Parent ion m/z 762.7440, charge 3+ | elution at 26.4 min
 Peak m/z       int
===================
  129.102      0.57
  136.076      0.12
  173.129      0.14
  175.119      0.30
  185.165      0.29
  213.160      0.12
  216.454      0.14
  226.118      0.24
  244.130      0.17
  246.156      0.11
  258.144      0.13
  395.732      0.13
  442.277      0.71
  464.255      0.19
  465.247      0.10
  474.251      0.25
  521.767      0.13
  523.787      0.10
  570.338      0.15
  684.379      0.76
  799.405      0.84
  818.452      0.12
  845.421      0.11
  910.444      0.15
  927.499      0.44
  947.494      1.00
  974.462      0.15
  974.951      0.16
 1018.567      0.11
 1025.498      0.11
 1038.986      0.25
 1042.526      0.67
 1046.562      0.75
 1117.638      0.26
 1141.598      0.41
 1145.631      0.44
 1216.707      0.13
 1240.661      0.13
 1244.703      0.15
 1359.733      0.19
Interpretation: TGVLRQYEVVVDKDNQPVAR (firm, 99%)
PTMs: none
Molecular formula: C99H164N30O32
Theoretical neutral mass: 2285.2128 Da
Precursor mass error: -1.1 ppm
Backbone bonds with an ion: 13 of 19
Measured neutral mass: 2285.210 Da
Matched peaks:
947.494: b8
799.405: y7
684.379: y6
1046.562: b9
442.277: y4
1042.526: y9
927.499: y8
1145.631: b10
1141.598: y10
175.119: y1
185.165: internal-VL-28
1117.638: a10
474.251: b8^2
226.118: internal-QP
464.255: y8^2
1359.733: b12
244.130: internal-DK
570.338: y5
1244.703: b11
521.767: y9^2
258.144: b3
1240.661: y11
1216.707: a11
213.160: internal-VL
818.452: b7
136.076: immonium Y
1025.498: y9-17
246.156: y2
1018.567: a9
465.247: b8-18^2
523.787: b9^2

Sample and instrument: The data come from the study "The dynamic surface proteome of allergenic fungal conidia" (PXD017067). The sample: organism: Alternaria alternata; material: resting conidia. The protease here was trypsin. Instrument of acquisition: Q Exactive.